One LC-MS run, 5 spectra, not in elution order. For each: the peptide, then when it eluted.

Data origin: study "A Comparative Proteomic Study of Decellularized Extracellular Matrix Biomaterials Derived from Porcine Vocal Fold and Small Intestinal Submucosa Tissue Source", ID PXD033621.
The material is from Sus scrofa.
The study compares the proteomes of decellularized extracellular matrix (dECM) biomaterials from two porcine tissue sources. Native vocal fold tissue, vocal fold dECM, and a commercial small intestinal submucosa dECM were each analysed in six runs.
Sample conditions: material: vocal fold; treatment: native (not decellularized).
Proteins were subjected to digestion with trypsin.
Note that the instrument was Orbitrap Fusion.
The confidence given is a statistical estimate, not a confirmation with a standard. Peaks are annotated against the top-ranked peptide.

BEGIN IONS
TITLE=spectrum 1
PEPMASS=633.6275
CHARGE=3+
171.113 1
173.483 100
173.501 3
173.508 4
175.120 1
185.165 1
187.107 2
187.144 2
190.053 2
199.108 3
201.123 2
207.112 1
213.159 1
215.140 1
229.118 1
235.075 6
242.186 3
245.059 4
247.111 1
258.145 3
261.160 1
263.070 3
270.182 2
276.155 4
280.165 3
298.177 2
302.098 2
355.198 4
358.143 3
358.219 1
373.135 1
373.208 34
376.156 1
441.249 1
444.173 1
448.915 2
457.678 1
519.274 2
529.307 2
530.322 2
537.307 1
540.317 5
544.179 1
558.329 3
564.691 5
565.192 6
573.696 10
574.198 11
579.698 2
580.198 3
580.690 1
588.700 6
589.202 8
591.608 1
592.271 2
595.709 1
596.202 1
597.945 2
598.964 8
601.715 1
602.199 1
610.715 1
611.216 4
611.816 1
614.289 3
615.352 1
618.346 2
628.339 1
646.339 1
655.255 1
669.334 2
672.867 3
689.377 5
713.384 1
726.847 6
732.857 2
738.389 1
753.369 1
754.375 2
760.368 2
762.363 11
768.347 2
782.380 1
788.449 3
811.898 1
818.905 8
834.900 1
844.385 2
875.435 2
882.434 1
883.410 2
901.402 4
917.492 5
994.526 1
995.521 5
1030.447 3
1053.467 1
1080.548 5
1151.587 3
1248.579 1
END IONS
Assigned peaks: 276.155 is y2 +EK, 519.274 is y4 +KD, 618.346 is y5 +V, 689.377 is y6 +A, 788.449 is y7 +V, 917.492 is y8 +E, 1080.548 is y9 +Y, 1151.587 is y10 +A, 611.816 is y11^2 +A, 669.334 is y12^2 +D, 726.847 is y13^2 +D, 762.363 is y14^2 +A, 818.905 is y15^2 +L, 263.070 is b2 +C[+58.0055]T, 376.156 is b3 +L, 258.145 is y2-H2O, 753.369 is y14-H2O^2, 245.059 is b2-H2O, 358.143 is b3-H2O, 235.075 is a2
Suggested sequence: C[+58.0055]TLADDAAYEVAVKDEK (0.99)
Retention time: 62.3 min

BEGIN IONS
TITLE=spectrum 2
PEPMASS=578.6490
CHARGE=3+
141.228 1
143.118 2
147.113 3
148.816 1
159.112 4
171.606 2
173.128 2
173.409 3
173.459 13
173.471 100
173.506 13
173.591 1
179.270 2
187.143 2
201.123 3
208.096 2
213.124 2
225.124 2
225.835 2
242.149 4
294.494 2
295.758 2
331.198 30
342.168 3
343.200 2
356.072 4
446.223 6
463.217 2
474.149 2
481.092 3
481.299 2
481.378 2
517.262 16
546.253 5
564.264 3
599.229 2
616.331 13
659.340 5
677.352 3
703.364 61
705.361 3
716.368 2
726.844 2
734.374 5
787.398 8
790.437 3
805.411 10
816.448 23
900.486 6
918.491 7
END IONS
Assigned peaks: 147.113 is y1 +K, 331.198 is y3 +PS, 446.223 is y4 +D, 517.262 is y5 +A, 616.331 is y6 +V, 703.364 is y7 +S, 816.448 is y8 +I, 242.149 is b2 +LQ, 343.200 is b3 +T, 734.374 is b6 +LYD, 805.411 is b7 +A, 918.491 is b8 +L, 225.124 is b2-NH3, 716.368 is b6-H2O, 787.398 is b7-H2O, 900.486 is b8-H2O, 173.128 is int(IS-CO), 201.123 is int(IS), 463.217 is int(LYDA)
Suggested sequence: LQTLYDALISVADPSK (0.99)
Retention time: 123.4 min

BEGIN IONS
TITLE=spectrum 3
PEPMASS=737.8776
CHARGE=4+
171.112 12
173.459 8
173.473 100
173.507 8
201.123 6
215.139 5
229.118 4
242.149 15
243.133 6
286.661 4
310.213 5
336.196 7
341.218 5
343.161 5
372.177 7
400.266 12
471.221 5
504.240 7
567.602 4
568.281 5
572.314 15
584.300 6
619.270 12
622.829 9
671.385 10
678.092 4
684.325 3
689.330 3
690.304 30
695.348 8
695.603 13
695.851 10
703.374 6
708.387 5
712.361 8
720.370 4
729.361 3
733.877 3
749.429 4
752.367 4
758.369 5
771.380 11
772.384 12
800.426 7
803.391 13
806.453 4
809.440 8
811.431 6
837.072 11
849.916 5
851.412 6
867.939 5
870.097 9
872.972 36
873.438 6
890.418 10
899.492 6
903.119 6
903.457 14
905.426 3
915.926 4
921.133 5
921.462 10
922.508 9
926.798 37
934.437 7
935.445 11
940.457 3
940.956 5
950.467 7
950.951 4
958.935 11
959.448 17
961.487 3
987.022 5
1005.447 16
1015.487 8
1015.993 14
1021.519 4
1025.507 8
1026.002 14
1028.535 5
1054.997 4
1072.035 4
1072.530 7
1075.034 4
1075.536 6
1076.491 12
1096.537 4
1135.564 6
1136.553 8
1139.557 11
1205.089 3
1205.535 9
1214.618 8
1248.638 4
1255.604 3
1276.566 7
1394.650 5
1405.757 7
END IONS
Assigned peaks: 400.266 is y3 +KPR, 572.314 is y5 +GD, 286.661 is y5^2, 671.385 is y6 +V, 336.196 is y6^2, 800.426 is y7 +E, 899.492 is y8 +V, 1028.535 is y9 +E, 1214.618 is y10 +W, 567.602 is y14^3, 958.935 is y16^2 +SE, 1015.487 is y17^2 +L, 1072.035 is y18^2 +L, 803.391 is y20^3 +HQ, 837.072 is y21^3 +T, 870.097 is y22^3 +V, 903.119 is y23^3 +V, 926.798 is y24^3 +A, 695.348 is y24^4, 171.112 is b2 +AV, 242.149 is b3 +A, 341.218 is b4 +V, 806.453 is b8, 867.939 is b16^2, 1025.507 is b18^2 +WE, 1075.034 is b19^2 +V, 1139.557 is b20^2 +E, 695.603 is y24^4 M+1, 695.851 is y24^4 M+2, 903.457 is y23^3 M+1, 1015.993 is y17^2 M+1, 1026.002 is b18^2 M+1, 1072.530 is y18^2 M+1, 1075.536 is b19^2 M+1
Suggested sequence: AVAVVTHQLLSEGEHYWEVEVGDKPR (0.99)
Retention time: 96.7 min

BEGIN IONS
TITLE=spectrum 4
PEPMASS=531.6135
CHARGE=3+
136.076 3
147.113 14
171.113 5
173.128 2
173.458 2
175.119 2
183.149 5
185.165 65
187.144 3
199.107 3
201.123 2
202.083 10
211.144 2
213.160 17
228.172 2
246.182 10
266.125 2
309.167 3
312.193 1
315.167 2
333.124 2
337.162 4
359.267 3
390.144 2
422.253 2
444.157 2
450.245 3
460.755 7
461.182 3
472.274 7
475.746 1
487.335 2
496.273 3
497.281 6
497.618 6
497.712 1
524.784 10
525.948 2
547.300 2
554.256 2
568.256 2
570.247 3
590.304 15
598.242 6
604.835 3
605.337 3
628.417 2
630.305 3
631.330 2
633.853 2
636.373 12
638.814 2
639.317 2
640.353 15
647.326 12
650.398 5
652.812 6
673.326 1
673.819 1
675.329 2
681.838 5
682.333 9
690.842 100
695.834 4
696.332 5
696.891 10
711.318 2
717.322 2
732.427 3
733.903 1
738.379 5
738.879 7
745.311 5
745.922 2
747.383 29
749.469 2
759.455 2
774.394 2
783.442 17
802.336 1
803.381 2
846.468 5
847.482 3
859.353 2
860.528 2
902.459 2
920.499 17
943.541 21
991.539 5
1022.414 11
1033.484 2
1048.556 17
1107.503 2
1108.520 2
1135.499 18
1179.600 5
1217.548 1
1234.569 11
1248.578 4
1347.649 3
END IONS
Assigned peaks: 147.113 is y1 +K, 246.182 is y2 +V, 359.267 is y3 +L, 636.373 is y6 +GGY, 783.442 is y7 +F, 920.499 is y8 +H, 460.755 is y8^2, 991.539 is y9 +A, 496.273 is y9^2, 1048.556 is y10 +G, 524.784 is y10^2, 1179.600 is y11 +M, 590.304 is y11^2, 647.326 is y12^2 +N, 690.842 is y13^2 +S, 747.383 is y14^2 +L, 213.160 is b2 +VL, 1234.569 is b12, 1347.649 is b13 +L, 228.172 is y2-H2O, 638.814 is y12-NH3^2, 681.838 is y13-H2O^2, 682.333 is y13-NH3^2, 738.379 is y14-H2O^2, 1217.548 is b12-NH3, 185.165 is a2, 173.128 is int(LS-CO), 201.123 is int(LS), 202.083 is int(SN), 266.125 is int(GAH), 315.167 is int(LSN), 333.124 is int(SNM), 390.144 is int(SNMG), 136.076 is Imm-Y, 639.317 is y12-NH3^2 M+1, 738.879 is y14-H2O^2 M+1
Suggested sequence: VLSNMGAHFGGYLVK (0.99)
Retention time: 65.7 min

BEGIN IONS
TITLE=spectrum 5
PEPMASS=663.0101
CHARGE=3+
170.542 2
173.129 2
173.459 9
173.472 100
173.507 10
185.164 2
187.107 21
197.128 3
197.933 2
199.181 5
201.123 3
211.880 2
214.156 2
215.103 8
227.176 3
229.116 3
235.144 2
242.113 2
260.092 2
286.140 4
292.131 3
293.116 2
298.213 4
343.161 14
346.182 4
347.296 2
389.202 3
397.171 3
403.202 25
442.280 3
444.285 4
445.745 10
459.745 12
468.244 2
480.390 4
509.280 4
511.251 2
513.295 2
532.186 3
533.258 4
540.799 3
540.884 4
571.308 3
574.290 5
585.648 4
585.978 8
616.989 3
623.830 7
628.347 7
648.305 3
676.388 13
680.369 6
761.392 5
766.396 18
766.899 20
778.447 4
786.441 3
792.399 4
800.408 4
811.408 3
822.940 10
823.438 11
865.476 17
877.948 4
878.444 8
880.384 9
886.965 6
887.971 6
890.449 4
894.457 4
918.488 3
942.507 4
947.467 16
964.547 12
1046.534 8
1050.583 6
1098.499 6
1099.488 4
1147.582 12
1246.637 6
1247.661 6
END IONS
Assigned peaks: 444.285 is y4, 761.392 is y6 +C[+58.0055]R, 890.449 is y7 +E, 947.467 is y8 +G, 1046.534 is y9 +V, 1147.582 is y10 +T, 574.290 is y10^2, 1246.637 is y11 +V, 623.830 is y11^2, 680.369 is y12^2 +I, 766.396 is y14^2 +GD, 822.940 is y15^2 +I, 886.965 is y16^2 +Q, 215.103 is b2 +DV, 343.161 is b3 +Q, 877.948 is y16-H2O^2, 878.444 is y16-NH3^2, 187.107 is a2, 286.140 is int(IGD), 766.899 is y14^2 M+1, 823.438 is y15^2 M+1
Suggested sequence: DVQIGDIVTVGEC[+58.0055]RPLSK (0.99)
Retention time: 84.3 min